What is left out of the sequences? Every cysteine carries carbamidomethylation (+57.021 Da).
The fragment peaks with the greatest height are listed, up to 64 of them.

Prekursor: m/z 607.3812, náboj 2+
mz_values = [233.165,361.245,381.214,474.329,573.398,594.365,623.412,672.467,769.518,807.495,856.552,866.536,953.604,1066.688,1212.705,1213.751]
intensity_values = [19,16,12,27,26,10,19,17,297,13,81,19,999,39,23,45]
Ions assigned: 361.245 (y2 +K[hydroxyisobutyryl]K); 474.329 (y3 +I); 573.398 (y4 +V); 672.467 (y5 +V); 769.518 (y6 +P); 856.552 (y7 +S); 953.604 (y8 +P); 1066.688 (y9 +L); 233.165 (a2); 1213.751 (p); 381.214 (internal PSPV); 623.412 (internal PVVIK[hydroxyisobutyryl])
Best hit: FLPSPVVIK[hydroxyisobutyryl]K 0.85
Modifications: hydroxyisobutyrylation on K9
Chemical formula: C60H100N12O14
Error: -0.3 ppm
Intensity explained: 96%
Cleavages seen: 8 of 9
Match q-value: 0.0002
Precursor neutral mass: 1212.748 Da

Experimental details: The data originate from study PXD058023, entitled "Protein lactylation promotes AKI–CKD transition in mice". The origin of the sample is Mus musculus. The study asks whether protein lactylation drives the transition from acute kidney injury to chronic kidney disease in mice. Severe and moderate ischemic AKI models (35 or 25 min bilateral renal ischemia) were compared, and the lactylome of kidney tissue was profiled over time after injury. Experimental condition: material: kidney. Cleavage enzyme: trypsin. Which instrument? timsTOF Pro. Peaks come from MaxQuant's processed lists, in which most multiply charged fragments are given as 1+.